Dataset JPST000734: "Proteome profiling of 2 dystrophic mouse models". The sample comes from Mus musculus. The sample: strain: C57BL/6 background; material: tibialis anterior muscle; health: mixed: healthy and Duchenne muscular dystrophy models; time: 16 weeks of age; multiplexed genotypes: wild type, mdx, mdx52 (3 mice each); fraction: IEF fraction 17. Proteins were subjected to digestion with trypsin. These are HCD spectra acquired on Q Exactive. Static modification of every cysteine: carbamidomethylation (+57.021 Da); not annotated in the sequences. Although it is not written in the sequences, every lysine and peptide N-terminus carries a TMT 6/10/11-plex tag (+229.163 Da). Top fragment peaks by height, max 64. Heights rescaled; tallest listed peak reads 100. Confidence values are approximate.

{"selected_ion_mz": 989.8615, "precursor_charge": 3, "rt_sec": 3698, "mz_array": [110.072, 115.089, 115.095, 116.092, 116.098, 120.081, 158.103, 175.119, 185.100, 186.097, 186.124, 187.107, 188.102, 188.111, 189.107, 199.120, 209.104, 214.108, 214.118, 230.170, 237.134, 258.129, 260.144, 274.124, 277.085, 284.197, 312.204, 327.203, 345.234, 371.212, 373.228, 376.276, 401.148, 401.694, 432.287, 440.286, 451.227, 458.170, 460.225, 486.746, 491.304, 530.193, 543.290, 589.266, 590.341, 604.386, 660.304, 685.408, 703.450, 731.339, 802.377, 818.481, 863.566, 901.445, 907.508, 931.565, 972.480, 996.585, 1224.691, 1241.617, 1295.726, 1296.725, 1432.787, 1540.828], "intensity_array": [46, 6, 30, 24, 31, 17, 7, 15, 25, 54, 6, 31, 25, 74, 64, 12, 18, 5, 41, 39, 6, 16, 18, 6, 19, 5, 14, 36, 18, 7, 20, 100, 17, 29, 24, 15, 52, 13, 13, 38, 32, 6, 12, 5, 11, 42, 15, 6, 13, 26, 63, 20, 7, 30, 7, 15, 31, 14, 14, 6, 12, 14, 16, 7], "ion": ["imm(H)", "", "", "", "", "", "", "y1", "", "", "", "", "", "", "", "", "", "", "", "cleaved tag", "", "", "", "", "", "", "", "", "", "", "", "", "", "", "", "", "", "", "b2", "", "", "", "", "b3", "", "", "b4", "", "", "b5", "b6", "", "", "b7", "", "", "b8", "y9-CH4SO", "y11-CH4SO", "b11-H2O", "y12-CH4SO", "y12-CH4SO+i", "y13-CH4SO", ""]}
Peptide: DDEAAAVALSSLVHALDELNM(ox)VAIVR, probable, 90%
Molecular formula: C125[13C]4H216N33[15N]O43S
Precursor error: +1.4 ppm
Matched intensity: 25%
Backbone bonds with an ion: 8 of 25
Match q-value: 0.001
Protein match: X-ray repair cross-complementing protein 5 (Xrcc5, P27641)
Protein's organism: Mus musculus